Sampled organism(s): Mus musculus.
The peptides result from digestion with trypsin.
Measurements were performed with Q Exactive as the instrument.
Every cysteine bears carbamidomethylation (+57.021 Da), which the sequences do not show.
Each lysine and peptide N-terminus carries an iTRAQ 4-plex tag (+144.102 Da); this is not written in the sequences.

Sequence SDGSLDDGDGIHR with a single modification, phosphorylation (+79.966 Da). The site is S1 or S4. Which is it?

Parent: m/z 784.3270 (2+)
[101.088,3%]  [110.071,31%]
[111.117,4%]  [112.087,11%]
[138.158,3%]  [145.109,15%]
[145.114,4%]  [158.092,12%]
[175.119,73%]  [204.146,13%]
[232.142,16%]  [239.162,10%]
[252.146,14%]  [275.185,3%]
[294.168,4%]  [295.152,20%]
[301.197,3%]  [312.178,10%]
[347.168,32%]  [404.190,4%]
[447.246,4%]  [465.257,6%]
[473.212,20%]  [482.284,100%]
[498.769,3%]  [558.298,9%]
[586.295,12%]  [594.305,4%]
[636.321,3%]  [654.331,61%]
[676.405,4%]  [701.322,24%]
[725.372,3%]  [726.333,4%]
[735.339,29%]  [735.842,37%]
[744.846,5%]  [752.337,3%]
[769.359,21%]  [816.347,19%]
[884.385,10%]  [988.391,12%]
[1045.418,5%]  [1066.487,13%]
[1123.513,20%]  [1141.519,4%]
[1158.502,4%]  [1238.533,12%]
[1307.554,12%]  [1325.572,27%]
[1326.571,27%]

The modified site is S4, giving SDGS[Phospho]LDDGDGIHR. S4 accounts for b1 at 232.142, b2 at 347.168 and b3 at 404.190, which S1 cannot do.

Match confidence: high
Peak annotations:
| m/z | ion |
|---|---|
| 482.28 | y4 |
| 175.12 | y1 |
| 654.33 | y6 |
| 735.84 | p-H3PO4++ M+1 |
| 347.17 | b2 |
| 110.07 | immonium H |
| 735.34 | p-H3PO4++ |
| 701.32 | b6-H3PO4 |
| 769.36 | y7 |
| 1123.51 | y11-H3PO4 |
| 473.21 | b4-H3PO4 |
| 295.15 | y2-NH3 |
| 816.35 | b7-H3PO4 |
| 232.14 | b1 |
| 145.11 | intact tag |
| 204.15 | a1 |
| 1066.49 | y10-H3PO4 |
| 158.09 | y1-NH3 |
| 586.30 | b5-H3PO4 |
| 1238.53 | y12-H3PO4 |
| 988.39 | b9-H3PO4 |
| 112.09 | immonium R-NH3 |
| 884.39 | y8 |
| 312.18 | y2 |
| 465.26 | y4-NH3 |
| 1045.42 | b10-H3PO4 |
| 404.19 | b3 |
| 294.17 | y2-H2O |
| 1158.50 | b11-H3PO4 |
| 752.34 | y7-NH3 |
| 636.32 | y6-H2O |